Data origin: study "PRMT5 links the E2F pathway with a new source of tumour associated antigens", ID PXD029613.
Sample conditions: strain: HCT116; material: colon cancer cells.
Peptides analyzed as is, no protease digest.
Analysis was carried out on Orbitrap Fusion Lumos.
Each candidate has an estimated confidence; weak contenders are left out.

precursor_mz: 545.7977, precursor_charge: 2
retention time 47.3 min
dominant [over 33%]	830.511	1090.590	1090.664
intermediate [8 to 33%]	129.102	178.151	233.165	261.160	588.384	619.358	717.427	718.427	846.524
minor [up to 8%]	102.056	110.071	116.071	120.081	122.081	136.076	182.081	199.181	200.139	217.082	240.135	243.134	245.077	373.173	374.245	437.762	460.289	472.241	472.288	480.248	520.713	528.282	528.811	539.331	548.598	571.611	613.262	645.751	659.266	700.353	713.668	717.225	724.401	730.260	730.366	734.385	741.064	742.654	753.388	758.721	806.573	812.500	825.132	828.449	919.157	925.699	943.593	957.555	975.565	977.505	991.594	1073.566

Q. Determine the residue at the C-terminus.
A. Leucine or isoleucine (L/I)

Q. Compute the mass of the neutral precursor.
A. Neutral mass: 1089.581 Da; formula: (m/z − 1.00728) × 2.

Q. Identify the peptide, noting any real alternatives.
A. DEKVFPRSI
How sure: high

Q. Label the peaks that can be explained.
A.
| m/z | ion |
|---|---|
| 102.056 | immonium E |
| 120.081 | immonium F |
| 217.082 | a2 |
| 245.077 | b2 |
| 373.173 | b3 |
| 472.241 | b4 |
| 472.288 | y4 |
| 480.248 | b8(2+) |
| 619.358 | y5 |
| 718.427 | y6 |
| 846.524 | y7 |
| 957.555 | y8-H2O |
| 975.565 | y8 |
| 1090.590 | precursor |

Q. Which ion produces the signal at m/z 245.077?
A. The m/z 245.077 peak is b2, meaning the first 2 residues (DE), charge 1+.

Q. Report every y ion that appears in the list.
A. y4, y5, y6, y7 and y8.

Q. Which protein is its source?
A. Endoplasmic reticulum transmembrane helix translocase (ATP13A1, Q9HD20), residues 605 to 613.